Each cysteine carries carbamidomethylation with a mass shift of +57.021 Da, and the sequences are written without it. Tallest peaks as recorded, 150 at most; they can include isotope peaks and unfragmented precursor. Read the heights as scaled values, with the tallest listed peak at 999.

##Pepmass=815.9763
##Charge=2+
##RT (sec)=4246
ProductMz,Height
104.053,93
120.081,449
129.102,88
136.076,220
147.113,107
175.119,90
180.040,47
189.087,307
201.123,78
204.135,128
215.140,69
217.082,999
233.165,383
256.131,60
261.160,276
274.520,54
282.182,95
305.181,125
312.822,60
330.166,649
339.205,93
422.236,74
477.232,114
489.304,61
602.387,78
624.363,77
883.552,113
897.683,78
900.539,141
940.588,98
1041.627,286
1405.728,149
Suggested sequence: SEIFLTGPLALAITGK
Certainty: confident, 99%
Runners-up: none in contention
Elemental formula: C76H127N17O22
Explained intensity: 80%
Cleavages seen: 11 of 15
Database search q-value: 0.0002
Residues whose order the peaks leave open: S1-E2, P8-A10, A12-I13
Labelled peaks: [(217.082, "b2+"), (330.166, "b3+"), (120.081, "imm F"), (233.165, "int. IF-CO"), (189.087, "a2+"), (1041.627, "y11+"), (261.160, "int. IF"), (204.135, "y2+"), (305.181, "y3+"), (477.232, "b4+"), (883.552, "y9+"), (147.113, "y1+"), (940.588, "y10+"), (282.182, "int. PLA"), (339.205, "int. GPLA"), (129.102, "y1-H2O+"), (602.387, "y6+"), (215.140, "int. LT"), (489.304, "y5+"), (256.131, "int. TGP")]

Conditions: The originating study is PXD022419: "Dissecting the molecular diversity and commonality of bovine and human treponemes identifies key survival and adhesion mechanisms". Digestion enzyme: trypsin. Mass spectrometer used: Q Exactive.